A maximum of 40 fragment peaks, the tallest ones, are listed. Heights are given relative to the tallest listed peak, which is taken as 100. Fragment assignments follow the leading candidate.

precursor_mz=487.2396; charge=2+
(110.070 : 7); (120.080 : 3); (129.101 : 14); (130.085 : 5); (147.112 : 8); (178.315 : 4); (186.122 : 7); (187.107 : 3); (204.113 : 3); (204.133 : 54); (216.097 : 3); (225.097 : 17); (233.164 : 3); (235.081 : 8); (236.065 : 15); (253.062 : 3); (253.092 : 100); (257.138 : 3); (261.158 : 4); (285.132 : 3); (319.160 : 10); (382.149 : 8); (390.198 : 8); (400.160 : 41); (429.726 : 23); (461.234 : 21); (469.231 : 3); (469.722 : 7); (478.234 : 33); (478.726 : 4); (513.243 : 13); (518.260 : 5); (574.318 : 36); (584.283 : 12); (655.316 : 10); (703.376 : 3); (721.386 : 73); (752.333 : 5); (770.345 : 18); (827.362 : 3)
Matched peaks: y1 +K at 147.112, y2 +G at 204.133, y3 +D at 319.160, y4 +A at 390.198, y5 +A at 461.234, y6 +L at 574.318, y7 +F at 721.386, y8++ +H at 429.726, b2 +DH at 253.092, b3 +F at 400.160, b4 +L at 513.243, b5 +A at 584.283, b6 +A at 655.316, b7 +D at 770.345, b8 +G at 827.362, y1-H2O at 129.101, y1-NH3 at 130.085, y2-H2O at 186.122, y2-NH3 at 187.107, y7-H2O at 703.376, b2-H2O at 235.081, b3-H2O at 382.149, b7-H2O at 752.333, a2 at 225.097, precursor-H2O++ at 478.234, precursor-NH3++ at 478.726, int(FL-CO) at 233.164, int(HF-CO) at 257.138, int(FL) at 261.158, int(HF) at 285.132, imm(H) at 110.070, imm(F) at 120.080
Proposed sequence: DHFLAADGK - 99%
Mods: none
Elemental formula: C43H64N12O14
Calculated monoisotopic mass: 972.4665 Da
Error: -1.9 ppm
Share of listed intensity explained: 93%
Bond coverage: 8 of 8
Source protein: Alpha/Beta hydrolase fold (FGENESH: predicted gene_2.50, A0A0K3C948)
Residues: 378-386
Taxon: Rhodotorula toruloides
Precursor neutral mass: 972.465 Da

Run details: Species in the dataset: Yarrowia lipolytica and Rhodotorula toruloides. Conditions of this sample: strain: IFO0880; material: cells; method: label-free data-dependent acquisition, Orbitrap Fusion Lumos. The proteins underwent trypsin digestion. Fragmentation: HCD.